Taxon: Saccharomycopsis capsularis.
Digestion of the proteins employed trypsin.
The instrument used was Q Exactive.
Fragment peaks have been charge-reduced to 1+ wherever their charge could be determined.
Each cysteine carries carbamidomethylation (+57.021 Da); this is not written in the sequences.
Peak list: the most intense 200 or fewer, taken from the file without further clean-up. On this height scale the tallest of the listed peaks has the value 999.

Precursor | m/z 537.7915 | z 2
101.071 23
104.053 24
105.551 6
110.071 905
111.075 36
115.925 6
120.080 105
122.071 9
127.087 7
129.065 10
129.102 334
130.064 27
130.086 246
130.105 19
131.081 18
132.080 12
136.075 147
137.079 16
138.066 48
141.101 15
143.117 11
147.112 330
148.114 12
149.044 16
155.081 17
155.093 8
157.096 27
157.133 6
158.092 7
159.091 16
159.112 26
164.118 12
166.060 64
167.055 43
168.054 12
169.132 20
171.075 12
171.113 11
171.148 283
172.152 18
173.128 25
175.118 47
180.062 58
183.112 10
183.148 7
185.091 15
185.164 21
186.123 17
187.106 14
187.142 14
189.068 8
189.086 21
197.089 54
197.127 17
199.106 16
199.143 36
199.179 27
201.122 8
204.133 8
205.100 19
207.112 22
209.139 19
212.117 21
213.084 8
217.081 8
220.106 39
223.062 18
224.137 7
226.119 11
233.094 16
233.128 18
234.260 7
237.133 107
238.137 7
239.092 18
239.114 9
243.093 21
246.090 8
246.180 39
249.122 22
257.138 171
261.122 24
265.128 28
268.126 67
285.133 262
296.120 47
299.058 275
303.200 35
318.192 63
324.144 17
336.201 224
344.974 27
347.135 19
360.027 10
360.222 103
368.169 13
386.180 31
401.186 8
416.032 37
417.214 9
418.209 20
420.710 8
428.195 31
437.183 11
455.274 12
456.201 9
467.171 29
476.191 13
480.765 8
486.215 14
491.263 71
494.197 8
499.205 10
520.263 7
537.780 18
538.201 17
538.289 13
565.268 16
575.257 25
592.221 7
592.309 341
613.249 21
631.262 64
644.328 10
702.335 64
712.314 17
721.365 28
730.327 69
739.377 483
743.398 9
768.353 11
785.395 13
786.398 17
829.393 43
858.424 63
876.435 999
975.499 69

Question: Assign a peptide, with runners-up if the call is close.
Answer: VVHFTMGGVK
Probability: 0.99

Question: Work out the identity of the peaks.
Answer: immonium M 104.053 | immonium H 110.071 | immonium H isotope 111.075 | immonium F 120.080 | y1-H2O 129.102 | y1-NH3 130.086 | y1-H2O isotope 130.105 | y1 147.112 | y1 isotope 148.114 | internal GV 157.096 | a2 171.148 | a2 isotope 172.152 | internal MG 189.068 | b2 199.143 | internal TM-CO 205.100 | internal VH-CO 209.139 | internal TM 233.094 | internal VH 237.133 | internal VH isotope 238.137 | internal MGG 246.090 | y2 246.180 | internal FT 249.122 | internal HF-CO 257.138 | internal HF 285.133 | y3 303.200 | b3-H2O 318.192 | b3 336.201 | internal TMGG 347.135 | y4 360.222 | internal HFT-H2O 368.169 | internal HFT 386.180 | internal FTMG 437.183 | y5 491.263 | y6 592.309 | y7-H2O 721.365 | y7 739.377 | b8 829.393 | y8-H2O 858.424 | y8 876.435 | y9 975.499

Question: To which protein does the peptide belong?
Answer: Cytochrome b5 heme-binding domain-containing protein (DASC09_027020, A0AAV5QLF2, Saccharomycopsis crataegensis), residues 412 to 421.

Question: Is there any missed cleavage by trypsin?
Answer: Zero missed sites.

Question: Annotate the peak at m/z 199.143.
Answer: The ion observed at m/z 199.143 is b2. It represents the first 2 residues (VV), charge 1+.